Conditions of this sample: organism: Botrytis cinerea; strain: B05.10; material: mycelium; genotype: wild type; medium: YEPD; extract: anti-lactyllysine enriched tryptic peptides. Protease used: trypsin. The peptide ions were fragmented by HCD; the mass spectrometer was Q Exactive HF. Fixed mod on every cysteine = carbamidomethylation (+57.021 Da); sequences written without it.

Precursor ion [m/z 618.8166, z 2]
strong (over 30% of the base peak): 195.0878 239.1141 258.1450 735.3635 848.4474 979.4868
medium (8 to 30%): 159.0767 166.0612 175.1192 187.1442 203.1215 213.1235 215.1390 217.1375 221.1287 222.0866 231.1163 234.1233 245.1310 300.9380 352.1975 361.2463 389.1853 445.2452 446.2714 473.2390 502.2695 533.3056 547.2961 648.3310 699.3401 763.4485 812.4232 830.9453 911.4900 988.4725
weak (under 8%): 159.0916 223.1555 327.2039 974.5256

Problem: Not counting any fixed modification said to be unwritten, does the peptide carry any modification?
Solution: None.

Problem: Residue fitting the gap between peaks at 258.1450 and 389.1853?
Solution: Gap: 131.0403 | Match: methionine (M) | Residue mass: 131.0405

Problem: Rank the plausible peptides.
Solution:
1. SAVMLSSDVTAR: 99%

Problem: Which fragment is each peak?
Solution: {"175.1192": "y(1)", "446.2714": "y(4)", "648.3310": "y(6)", "735.3635": "y(7)", "848.4474": "y(8)", "979.4868": "y(9)", "159.0767": "b(2)", "258.1450": "b(3)", "389.1853": "b(4)", "502.2695": "b(5)", "203.1215": "VM-CO internal", "217.1375": "ML-CO internal", "231.1163": "VM internal", "245.1310": "ML internal"}

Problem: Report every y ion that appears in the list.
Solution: y1, y4, y6, y7, y8 and y9.